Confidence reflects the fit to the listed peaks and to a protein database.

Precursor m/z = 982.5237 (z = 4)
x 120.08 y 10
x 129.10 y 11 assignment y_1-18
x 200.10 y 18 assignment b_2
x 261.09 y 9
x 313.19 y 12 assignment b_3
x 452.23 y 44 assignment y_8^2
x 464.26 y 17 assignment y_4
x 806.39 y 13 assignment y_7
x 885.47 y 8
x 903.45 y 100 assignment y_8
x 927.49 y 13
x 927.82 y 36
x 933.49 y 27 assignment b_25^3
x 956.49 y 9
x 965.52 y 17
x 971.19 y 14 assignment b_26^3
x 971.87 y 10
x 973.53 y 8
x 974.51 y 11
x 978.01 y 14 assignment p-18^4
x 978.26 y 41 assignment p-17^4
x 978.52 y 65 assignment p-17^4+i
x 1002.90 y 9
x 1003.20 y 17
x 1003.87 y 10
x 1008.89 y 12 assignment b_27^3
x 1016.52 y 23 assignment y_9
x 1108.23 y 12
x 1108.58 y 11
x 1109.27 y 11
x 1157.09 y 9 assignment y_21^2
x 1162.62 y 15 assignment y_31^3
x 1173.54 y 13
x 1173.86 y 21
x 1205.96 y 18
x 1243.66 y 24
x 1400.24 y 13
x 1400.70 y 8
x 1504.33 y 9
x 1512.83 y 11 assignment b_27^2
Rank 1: QALEYAINKQDVLKTVNNRGVEANEILPPNMPGYK
Confidence: 90%
Theoretical neutral mass: 3926.0360 Da
Error: +7.6 ppm
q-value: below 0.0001
Protein match: Periplasmic oligopeptide-binding protein (DEACI_1014, A0A8S0WWL1)
Taxon: Acididesulfobacillus acetoxydans
Observed mass: 3926.066 Da

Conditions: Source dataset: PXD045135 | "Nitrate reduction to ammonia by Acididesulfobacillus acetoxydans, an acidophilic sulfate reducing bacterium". The sample material stems from Acididesulfobacillus acetoxydans. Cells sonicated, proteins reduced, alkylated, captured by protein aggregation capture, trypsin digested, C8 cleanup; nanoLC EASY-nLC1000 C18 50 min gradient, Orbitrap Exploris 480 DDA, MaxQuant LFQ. Proteolysis: trypsin. Precursors were fragmented using HCD; instrument: Orbitrap Exploris 480.